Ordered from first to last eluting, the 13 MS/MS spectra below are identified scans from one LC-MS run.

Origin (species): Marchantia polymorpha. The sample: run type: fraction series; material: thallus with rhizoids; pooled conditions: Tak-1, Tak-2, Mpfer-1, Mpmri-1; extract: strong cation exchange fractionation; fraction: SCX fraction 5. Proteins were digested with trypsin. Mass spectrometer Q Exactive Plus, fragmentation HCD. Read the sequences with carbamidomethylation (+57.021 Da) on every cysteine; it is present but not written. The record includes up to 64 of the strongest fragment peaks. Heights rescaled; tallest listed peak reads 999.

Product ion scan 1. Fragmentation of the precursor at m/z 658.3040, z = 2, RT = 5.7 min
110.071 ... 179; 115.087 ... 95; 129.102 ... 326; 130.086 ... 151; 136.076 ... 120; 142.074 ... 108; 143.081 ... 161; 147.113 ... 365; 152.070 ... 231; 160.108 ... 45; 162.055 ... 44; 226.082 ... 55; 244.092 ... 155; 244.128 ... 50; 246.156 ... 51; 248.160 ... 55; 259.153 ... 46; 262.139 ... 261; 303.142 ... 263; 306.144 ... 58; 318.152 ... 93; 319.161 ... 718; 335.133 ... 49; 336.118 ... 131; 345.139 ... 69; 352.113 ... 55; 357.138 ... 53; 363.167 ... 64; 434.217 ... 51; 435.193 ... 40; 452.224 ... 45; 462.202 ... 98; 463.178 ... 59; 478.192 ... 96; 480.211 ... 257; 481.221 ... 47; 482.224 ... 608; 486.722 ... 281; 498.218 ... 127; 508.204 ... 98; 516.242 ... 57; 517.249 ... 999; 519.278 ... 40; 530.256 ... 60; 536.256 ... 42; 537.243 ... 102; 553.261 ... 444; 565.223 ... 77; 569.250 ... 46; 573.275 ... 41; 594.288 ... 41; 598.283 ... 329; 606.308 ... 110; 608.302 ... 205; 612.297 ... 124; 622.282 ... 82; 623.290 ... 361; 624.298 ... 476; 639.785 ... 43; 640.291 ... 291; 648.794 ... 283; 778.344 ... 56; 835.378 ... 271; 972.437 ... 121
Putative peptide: ENVHGGDSPSSTK selected as M+1 (99%)
Fragment matches: 147.113 = y1, 129.102 = y1-H2O, 648.794 = precursor-H2O(2+), 486.722 = y10(2+), 835.378 = y9, 110.071 = imm H, 244.092 = b2, 130.086 = y1-NH3, 972.437 = y10, 606.308 = y6, 537.243 = b5, 226.082 = b2-H2O, 248.160 = y2, 357.138 = GDSP internal, 536.256 = y11(2+), 519.278 = y5

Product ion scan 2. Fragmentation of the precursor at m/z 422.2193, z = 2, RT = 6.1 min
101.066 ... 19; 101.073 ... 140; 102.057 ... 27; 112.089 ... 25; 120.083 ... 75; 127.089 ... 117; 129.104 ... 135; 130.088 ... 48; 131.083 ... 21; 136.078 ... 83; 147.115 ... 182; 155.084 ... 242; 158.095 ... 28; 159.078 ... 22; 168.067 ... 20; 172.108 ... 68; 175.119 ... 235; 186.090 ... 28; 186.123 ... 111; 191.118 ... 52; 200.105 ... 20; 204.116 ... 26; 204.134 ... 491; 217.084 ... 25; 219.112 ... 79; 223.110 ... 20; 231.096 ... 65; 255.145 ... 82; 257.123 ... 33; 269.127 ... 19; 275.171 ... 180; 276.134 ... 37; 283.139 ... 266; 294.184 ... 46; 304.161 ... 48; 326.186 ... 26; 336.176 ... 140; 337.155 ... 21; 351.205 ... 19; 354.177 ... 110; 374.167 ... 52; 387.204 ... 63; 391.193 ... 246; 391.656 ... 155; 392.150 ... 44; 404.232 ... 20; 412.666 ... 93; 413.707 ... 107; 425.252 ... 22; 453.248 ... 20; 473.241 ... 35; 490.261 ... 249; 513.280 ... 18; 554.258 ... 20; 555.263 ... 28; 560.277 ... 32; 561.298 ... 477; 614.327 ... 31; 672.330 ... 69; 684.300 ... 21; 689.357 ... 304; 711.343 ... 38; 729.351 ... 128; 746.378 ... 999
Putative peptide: PGQAVSER (99%)
Fragment matches: 746.378 = y7, 561.298 = y5, 689.357 = y6, 283.139 = b3, 490.261 = y4, 391.193 = y3, 155.084 = b2, 175.119 = y1, 336.176 = y6-H2O(2+), 729.351 = y7-NH3, 127.089 = a2, 354.177 = b4, 413.707 = precursor-NH3(2+), 255.145 = a3, 672.330 = y6-NH3, 374.167 = y3-NH3, 304.161 = y2, 257.123 = GQA internal, 158.095 = y1-NH3, 425.252 = a5, 453.248 = b5

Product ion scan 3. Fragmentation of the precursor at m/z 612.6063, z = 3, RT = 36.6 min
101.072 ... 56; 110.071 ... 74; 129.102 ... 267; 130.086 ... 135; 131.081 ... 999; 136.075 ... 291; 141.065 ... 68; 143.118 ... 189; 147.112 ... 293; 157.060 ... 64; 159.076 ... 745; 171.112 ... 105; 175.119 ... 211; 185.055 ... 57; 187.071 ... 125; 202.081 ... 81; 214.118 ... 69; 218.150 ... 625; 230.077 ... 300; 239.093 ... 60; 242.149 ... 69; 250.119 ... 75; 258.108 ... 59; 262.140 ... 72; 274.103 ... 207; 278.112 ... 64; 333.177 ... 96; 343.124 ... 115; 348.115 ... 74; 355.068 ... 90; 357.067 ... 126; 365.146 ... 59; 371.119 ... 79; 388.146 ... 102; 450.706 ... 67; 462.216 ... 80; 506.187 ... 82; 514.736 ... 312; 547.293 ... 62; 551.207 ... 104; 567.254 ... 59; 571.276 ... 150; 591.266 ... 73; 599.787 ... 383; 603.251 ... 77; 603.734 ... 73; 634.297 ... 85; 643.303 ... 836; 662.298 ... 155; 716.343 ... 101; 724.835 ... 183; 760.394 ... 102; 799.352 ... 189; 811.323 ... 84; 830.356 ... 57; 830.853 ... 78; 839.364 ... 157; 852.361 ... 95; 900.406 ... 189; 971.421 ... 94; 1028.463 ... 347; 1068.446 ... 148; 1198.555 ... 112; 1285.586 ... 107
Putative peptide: SADNYSGLGATHAEEN(deam)AK (99%)
Fragment matches: 131.081 = a2, 643.303 = y13(2+), 159.076 = b2, 218.150 = y2, 599.787 = y12(2+), 1028.463 = y10, 514.736 = y10(2+), 230.077 = DN internal, 147.112 = y1, 136.075 = imm Y, 129.102 = y1-H2O, 274.103 = b3, 143.118 = GL-CO internal, 799.352 = y7, 900.406 = y8, 724.835 = y14(2+), 839.364 = y16(2+), 662.298 = y6, 571.276 = y11(2+), 130.086 = y1-NH3, 187.071 = AD internal, 171.112 = GL internal, 551.207 = b5, 388.146 = b4, 333.177 = y3, 634.297 = y13-H2O(2+), 202.081 = DN-CO internal, 462.216 = y4, 371.119 = b4-NH3, 830.853 = y16-NH3(2+), 250.119 = NY-CO internal, 110.071 = imm H, 591.266 = y5, 242.149 = LGA internal, 141.065 = b2-H2O, 450.706 = y8(2+), 278.112 = NY internal, 365.146 = NYS internal

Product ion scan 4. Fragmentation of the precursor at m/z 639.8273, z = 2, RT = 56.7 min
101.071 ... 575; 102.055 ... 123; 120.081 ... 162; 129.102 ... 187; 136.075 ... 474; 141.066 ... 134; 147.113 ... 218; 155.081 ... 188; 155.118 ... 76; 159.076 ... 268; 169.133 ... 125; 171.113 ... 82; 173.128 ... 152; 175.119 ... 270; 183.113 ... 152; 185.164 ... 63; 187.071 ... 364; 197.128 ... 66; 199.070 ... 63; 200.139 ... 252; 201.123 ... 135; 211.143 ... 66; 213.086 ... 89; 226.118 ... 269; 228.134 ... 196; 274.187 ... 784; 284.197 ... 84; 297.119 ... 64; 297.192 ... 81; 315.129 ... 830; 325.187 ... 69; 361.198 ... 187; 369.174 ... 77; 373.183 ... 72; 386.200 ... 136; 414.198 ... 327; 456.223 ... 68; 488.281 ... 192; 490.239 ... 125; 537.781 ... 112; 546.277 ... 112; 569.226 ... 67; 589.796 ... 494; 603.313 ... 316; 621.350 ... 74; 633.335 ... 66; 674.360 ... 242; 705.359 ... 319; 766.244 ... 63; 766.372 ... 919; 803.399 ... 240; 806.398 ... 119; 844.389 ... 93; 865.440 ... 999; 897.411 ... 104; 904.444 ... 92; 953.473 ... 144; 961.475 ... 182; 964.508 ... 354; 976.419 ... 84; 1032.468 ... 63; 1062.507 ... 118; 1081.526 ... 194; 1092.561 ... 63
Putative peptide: GEQVVYDVDVR (90%)
Fragment matches: 865.440 = y7, 766.372 = y6, 315.129 = b3, 274.187 = y2, 101.071 = imm Q, 136.075 = imm Y, 187.071 = b2, 964.508 = y8, 414.198 = b4, 603.313 = y5, 175.119 = y1, 159.076 = a2, 200.139 = QV-CO internal, 228.134 = QV internal, 488.281 = y4, 386.200 = a4, 102.055 = imm E, 537.781 = y9-H2O(2+), 297.119 = b3-H2O, 1092.561 = y9

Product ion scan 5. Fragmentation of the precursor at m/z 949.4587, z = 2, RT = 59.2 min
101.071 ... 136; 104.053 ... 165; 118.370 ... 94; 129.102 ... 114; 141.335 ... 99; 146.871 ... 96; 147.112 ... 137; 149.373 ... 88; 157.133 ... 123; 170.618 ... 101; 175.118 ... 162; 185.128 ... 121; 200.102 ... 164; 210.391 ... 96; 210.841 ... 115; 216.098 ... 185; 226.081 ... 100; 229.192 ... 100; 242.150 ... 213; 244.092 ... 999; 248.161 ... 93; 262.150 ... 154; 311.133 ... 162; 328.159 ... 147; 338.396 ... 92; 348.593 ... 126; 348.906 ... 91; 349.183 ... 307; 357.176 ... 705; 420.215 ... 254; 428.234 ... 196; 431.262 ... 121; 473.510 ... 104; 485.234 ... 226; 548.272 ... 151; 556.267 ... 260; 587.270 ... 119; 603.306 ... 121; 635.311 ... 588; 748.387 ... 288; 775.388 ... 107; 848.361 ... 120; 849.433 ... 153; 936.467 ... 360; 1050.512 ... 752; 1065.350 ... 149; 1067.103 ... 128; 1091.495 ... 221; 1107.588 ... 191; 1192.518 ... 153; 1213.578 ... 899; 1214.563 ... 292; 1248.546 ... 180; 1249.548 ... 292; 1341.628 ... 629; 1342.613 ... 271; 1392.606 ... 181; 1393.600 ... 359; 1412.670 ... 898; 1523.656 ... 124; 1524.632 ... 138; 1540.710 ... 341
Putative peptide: NELQAQYNSTISQASSR selected as M+1 (99%)
Fragment matches: 244.092 = b2, 1213.578 = y11, 1412.670 = y13, 1050.512 = y10, 357.176 = b3, 1341.628 = y12, 635.311 = y6, 936.467 = y9, 1540.710 = y14, 349.183 = y3, 748.387 = y7, 556.267 = b5, 420.215 = y4, 485.234 = b4, 242.150 = LQ internal, 216.098 = a2, 200.102 = QA internal, 175.118 = y1, 262.150 = y2, 849.433 = y8, 548.272 = y5, 328.159 = QAQ internal, 101.071 = imm Q, 226.081 = b2-H2O

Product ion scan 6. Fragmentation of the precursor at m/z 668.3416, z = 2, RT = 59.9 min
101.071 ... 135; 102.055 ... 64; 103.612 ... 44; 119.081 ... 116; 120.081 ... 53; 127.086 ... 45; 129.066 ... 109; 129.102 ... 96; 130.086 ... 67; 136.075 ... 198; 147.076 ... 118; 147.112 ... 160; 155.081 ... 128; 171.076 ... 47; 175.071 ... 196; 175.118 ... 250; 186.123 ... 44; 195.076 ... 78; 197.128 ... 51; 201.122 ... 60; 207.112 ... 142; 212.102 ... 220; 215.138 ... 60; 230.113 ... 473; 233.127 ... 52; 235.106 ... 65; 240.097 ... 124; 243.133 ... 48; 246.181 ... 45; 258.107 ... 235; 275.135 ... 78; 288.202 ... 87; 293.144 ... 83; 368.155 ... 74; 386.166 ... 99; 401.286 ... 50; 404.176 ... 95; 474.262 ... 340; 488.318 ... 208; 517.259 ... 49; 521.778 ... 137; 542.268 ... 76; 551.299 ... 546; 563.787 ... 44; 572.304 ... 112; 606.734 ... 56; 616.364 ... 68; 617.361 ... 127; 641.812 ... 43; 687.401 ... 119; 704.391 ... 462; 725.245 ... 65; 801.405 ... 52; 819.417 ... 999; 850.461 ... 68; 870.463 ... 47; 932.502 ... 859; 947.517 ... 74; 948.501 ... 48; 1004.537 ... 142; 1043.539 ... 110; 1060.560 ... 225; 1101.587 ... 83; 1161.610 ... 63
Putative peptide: SSTQLDSESLLR (99%)
Fragment matches: 819.417 = y7, 932.502 = y8, 230.113 = TQ internal, 704.391 = y6, 175.118 = y1, 258.107 = b3-H2O, 1060.560 = y9, 212.102 = TQ-H2O internal, 488.318 = y4, 175.071 = b2, 521.778 = y9-H2O(2+), 101.071 = imm Q, 617.361 = y5, 147.076 = a2, 572.304 = y10-H2O(2+), 1043.539 = y9-NH3, 386.166 = b4-H2O, 404.176 = b4, 288.202 = y2, 102.055 = imm E, 1161.610 = y10, 201.122 = SL internal, 801.405 = y7-H2O, 401.286 = y3, 517.259 = b5

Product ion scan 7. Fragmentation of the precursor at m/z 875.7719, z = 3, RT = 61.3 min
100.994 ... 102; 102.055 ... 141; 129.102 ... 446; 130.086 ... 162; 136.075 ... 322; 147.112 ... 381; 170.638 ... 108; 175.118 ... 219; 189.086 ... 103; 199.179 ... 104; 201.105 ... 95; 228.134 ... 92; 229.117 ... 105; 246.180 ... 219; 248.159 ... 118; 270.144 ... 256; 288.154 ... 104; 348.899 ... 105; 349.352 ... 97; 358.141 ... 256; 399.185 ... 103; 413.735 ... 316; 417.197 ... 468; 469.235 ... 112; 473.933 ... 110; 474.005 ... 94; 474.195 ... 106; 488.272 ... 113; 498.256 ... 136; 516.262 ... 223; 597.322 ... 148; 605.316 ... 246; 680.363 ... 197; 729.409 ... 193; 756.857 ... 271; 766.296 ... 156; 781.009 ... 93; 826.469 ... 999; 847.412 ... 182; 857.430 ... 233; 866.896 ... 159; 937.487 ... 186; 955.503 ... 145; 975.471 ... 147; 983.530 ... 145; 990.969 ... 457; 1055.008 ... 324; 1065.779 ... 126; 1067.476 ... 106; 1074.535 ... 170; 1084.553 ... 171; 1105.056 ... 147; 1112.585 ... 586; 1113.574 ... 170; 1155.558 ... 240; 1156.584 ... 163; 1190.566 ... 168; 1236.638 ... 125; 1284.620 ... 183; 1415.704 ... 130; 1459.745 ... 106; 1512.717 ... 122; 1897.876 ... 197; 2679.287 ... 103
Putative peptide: STVEVKPIEEPMEAEEPPKEEVK selected as M+1 (99%)
Fragment matches: 826.469 = y7, 1112.585 = b10, 417.197 = b4, 990.969 = y17(2+), 129.102 = y1-H2O, 147.112 = y1, 1055.008 = y18(2+), 413.735 = y7(2+), 756.857 = y13(2+), 270.144 = b3-H2O, 358.141 = EPM internal, 605.316 = b11(2+), 516.262 = b5, 246.180 = y2, 729.409 = y6, 937.487 = y8-H2O, 1284.620 = y11, 1084.553 = y9, 130.086 = y1-NH3, 983.530 = b9, 955.503 = y8, 102.055 = imm E, 498.256 = b5-H2O, 1512.717 = y13, 488.272 = a5, 229.117 = VE internal, 288.154 = b3, 399.185 = b4-H2O, 189.086 = b2

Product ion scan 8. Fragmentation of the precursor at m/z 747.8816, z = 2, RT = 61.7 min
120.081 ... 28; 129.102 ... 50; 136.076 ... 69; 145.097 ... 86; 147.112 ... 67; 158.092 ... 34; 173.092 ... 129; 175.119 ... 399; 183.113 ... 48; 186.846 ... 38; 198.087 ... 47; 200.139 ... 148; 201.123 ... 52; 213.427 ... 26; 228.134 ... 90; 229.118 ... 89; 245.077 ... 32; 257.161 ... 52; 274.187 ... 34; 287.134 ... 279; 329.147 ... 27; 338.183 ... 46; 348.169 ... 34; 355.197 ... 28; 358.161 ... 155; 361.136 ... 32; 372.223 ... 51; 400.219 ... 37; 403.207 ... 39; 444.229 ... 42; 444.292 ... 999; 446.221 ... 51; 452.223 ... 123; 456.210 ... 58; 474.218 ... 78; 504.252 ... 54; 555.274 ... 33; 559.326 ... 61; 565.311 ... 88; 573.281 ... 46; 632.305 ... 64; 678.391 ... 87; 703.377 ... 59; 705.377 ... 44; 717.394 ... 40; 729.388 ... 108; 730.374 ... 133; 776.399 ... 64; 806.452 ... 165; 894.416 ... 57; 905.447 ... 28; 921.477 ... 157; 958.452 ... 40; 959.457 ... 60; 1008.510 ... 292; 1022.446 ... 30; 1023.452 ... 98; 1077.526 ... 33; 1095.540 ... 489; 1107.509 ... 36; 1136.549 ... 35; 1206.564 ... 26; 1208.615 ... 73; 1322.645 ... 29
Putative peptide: TANLSSN(deam)QIINYR (99%)
Fragment matches: 1095.540 = y9, 175.119 = y1, 1008.510 = y8, 287.134 = b3, 806.452 = y6, 921.477 = y7, 200.139 = NL-CO internal, 173.092 = b2, 452.223 = y3, 228.134 = NL internal, 565.311 = y4, 678.391 = y5, 145.097 = a2, 1208.615 = y10, 136.076 = imm Y, 201.123 = LS internal, 372.223 = a4, 183.113 = LS-H2O internal, 338.183 = y2, 400.219 = b4, 158.092 = y1-NH3, 1077.526 = y9-H2O

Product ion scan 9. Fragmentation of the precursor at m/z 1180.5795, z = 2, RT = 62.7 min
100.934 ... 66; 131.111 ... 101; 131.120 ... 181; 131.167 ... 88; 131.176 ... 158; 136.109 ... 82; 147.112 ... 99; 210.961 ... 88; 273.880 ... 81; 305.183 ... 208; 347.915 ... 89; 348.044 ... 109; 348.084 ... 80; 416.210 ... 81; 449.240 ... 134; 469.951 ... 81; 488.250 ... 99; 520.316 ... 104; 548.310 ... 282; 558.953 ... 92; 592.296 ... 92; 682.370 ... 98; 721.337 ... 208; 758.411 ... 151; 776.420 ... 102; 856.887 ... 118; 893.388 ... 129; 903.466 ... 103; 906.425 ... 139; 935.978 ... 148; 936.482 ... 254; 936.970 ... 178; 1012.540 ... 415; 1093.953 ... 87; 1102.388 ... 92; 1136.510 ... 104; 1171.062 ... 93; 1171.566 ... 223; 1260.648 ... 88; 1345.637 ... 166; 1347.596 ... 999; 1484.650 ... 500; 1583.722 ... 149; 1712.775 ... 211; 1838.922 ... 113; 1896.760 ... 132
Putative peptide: LTYAVVEVHPNAATGDEASESAK selected as M+1 (99%)
Fragment matches: 1347.596 = y14, 1484.650 = y15, 1012.540 = b9, 548.310 = b5, 1171.566 = precursor-NH3(2+), 1712.775 = y17, 305.183 = y3, 721.337 = y7, 758.411 = b7-H2O, 1583.722 = y16, 906.425 = y18(2+), 449.240 = b4, 893.388 = y9, 856.887 = y17(2+), 1838.922 = b18, 1136.510 = y12, 520.316 = a5, 776.420 = b7, 147.112 = y1, 1171.062 = precursor-H2O(2+), 592.296 = y6, 416.210 = y4-H2O

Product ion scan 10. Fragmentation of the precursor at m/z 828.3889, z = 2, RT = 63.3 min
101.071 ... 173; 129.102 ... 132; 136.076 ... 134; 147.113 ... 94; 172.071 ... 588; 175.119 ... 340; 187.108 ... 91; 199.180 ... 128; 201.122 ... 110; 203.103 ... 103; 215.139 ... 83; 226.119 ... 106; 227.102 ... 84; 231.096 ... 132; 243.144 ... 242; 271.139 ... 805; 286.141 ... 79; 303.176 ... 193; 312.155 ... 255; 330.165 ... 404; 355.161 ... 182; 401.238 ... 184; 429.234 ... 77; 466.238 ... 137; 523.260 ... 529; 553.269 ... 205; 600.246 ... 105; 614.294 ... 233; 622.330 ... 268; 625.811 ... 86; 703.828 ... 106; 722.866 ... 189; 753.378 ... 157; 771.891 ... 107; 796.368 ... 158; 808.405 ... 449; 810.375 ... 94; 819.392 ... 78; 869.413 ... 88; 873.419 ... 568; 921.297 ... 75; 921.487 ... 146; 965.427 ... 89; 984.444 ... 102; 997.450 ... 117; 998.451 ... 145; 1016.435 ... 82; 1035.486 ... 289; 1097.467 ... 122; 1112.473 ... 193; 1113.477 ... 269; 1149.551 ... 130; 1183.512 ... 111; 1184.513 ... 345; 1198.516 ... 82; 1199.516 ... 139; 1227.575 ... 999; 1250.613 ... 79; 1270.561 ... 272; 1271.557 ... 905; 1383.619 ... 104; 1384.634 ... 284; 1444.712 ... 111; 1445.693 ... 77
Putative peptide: GNVLSADEDSLSYQR selected as M+2 (99%)
Fragment matches: 1271.557 = y11 isotope, 271.139 = b3, 172.071 = b2, 1184.513 = y10 isotope, 175.119 = y1, 1384.634 = y12 isotope, 1270.561 = y11, 1113.477 = y9 isotope, 243.144 = a3, 553.269 = y4, 1112.473 = y9, 303.176 = y2, 101.071 = imm Q, 753.378 = y6, 998.451 = y8 isotope, 466.238 = y3, 136.076 = imm Y, 997.450 = y8, 1183.512 = y10, 1383.619 = y12

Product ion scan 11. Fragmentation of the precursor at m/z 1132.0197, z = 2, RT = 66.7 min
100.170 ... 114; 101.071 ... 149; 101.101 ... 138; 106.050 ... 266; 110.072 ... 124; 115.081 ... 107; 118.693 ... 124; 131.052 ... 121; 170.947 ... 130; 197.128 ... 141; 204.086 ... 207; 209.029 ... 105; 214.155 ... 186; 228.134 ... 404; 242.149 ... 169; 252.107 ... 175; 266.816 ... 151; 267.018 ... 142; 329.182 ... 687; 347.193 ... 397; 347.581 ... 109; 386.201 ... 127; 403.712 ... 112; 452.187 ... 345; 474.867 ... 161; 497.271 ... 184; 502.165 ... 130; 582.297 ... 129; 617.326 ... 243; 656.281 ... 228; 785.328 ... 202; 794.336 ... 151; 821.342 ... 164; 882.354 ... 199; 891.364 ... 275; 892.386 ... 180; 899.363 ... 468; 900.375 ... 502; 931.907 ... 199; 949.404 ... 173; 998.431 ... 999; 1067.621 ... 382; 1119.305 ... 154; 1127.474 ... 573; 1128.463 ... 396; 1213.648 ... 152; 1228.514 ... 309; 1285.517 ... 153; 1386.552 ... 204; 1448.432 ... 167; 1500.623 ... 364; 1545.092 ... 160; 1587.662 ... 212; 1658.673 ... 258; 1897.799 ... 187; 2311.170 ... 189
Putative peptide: HNAEGFNEVETGTNSAGTVQIS selected as M+1 (99%)
Fragment matches: 998.431 = b9, 329.182 = y3-H2O, 1127.474 = b10, 900.375 = b18-NH3(2+), 899.363 = b8, 228.134 = VQ internal, 347.193 = y3, 1500.623 = b14, 452.187 = b4, 1228.514 = b11, 106.050 = y1, 1658.673 = b16, 656.281 = b6, 1587.662 = b15, 785.328 = b15-H2O(2+), 882.354 = b8-NH3, 1897.799 = b19-H2O, 214.155 = QI-CO internal, 252.107 = b2, 949.404 = b19-H2O(2+), 242.149 = QI internal, 821.342 = b16-NH3(2+), 794.336 = b15(2+), 101.071 = imm Q, 386.201 = GTVQ internal, 110.072 = imm H

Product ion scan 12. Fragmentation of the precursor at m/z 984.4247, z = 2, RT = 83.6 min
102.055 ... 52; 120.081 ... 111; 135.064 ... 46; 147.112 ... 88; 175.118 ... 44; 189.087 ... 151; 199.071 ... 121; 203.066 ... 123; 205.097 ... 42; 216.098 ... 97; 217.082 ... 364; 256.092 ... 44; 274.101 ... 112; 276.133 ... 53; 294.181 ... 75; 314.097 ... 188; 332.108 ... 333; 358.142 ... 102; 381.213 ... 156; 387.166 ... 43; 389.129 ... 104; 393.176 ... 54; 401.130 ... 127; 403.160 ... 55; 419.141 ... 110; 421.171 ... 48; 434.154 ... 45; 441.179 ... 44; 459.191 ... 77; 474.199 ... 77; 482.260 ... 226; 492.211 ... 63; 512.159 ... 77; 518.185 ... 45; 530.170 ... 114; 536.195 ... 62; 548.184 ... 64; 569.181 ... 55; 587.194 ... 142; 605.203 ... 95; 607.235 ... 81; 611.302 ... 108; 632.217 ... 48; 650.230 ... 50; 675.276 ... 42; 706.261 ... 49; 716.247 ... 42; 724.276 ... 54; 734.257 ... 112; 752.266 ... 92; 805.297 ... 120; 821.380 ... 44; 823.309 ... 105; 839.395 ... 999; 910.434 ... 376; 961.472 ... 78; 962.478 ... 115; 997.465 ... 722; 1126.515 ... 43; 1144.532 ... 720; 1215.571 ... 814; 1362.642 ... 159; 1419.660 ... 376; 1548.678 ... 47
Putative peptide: SEDSEGFAFSAPMETSFK selected as M+1 (99%)
Fragment matches: 839.395 = y7, 1215.571 = y11, 997.465 = y9, 1144.532 = y10, 910.434 = y8, 1419.660 = y13, 217.082 = b2, 332.108 = b3, 482.260 = y4, 314.097 = b3-H2O, 1362.642 = y12, 381.213 = y3, 189.087 = a2, 587.194 = b6-H2O, 401.130 = b4-H2O, 203.066 = DS internal, 199.071 = b2-H2O, 805.297 = b8-H2O, 530.170 = b5-H2O, 274.101 = SEG internal, 734.257 = b7-H2O, 120.081 = imm F, 419.141 = b4, 611.302 = y5, 823.309 = b8, 389.129 = DSEG internal, 358.142 = PME internal, 605.203 = b6, 752.266 = b7, 147.112 = y1, 459.191 = PMET internal, 294.181 = y2, 548.184 = b5, 724.276 = a7, 276.133 = GFA internal, 102.055 = imm E, 421.171 = SEGF internal, 821.380 = y7-H2O, 256.092 = SEG-H2O internal, 1126.515 = y10-H2O, 205.097 = GF internal

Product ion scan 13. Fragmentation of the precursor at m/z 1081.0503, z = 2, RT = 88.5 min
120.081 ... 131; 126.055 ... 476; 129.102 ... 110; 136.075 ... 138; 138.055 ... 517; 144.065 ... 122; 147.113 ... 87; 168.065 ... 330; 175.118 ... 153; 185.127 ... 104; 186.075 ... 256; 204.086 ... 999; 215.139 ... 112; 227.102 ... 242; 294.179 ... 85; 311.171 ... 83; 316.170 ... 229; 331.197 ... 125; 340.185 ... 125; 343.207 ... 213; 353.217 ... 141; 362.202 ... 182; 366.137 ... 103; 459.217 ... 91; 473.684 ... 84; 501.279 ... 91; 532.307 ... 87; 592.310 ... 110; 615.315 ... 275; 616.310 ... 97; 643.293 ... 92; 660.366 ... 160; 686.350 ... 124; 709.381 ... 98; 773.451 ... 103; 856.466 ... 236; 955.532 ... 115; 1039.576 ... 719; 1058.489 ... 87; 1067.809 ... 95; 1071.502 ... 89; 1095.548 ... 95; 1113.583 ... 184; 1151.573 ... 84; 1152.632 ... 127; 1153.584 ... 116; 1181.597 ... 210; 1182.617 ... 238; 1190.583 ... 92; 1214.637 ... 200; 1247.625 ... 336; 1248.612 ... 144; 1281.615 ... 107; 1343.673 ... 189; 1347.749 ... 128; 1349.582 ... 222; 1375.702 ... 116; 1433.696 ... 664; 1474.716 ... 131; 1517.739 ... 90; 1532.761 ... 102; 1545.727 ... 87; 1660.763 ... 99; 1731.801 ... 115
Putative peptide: AIMIADAMETGTVQINSAPAR selected as M+1 (99%)
Fragment matches: 615.315 = b6, 856.466 = y8, 316.170 = b3, 343.207 = y3, 1214.637 = y12, 1343.673 = y13, 1113.583 = y11, 175.118 = y1, 1474.716 = y14, 686.350 = b7, 955.532 = y9, 1731.801 = y17, 185.127 = b2, 1660.763 = y16, 501.279 = y5, 1545.727 = b15